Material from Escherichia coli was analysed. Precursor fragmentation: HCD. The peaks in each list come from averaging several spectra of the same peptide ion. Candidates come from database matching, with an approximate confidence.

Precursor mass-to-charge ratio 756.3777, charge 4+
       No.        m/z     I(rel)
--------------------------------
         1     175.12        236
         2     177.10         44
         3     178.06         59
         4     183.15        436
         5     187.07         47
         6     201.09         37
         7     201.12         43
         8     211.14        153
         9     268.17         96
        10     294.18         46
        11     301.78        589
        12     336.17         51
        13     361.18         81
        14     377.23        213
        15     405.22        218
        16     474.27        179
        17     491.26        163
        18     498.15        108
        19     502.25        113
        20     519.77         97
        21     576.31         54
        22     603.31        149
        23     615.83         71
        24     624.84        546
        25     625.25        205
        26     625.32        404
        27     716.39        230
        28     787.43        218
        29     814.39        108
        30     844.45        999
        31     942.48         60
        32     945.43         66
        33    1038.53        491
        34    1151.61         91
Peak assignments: 844.45 -> y8+, 624.84 -> y12++, 1038.53 -> y10+, 183.15 -> a2+, 175.12 -> y1+, 716.39 -> y6+, 405.22 -> int. PLGH, 787.43 -> y7+, 474.27 -> y4+, 491.26 -> y9++, 211.14 -> b2+, 603.31 -> y5+, 814.39 -> b14++, 519.77 -> y10++, 268.17 -> int. PLG, 1151.61 -> y11+, 361.18 -> y3+, 615.83 -> y12-H2O++, 576.31 -> y11++, 187.07 -> int. GE, 201.09 -> int. EA
Putative peptide: PLLS[+79.9663]RMPEVNEAIPM[+15.9949]PLGHGALEIGER
Confidence: tentative
Runners-up: PLLS[+79.9663]RM[+15.9949]PEVNEAIPMPLGHGALEIGER, tentative
Organism: Escherichia coli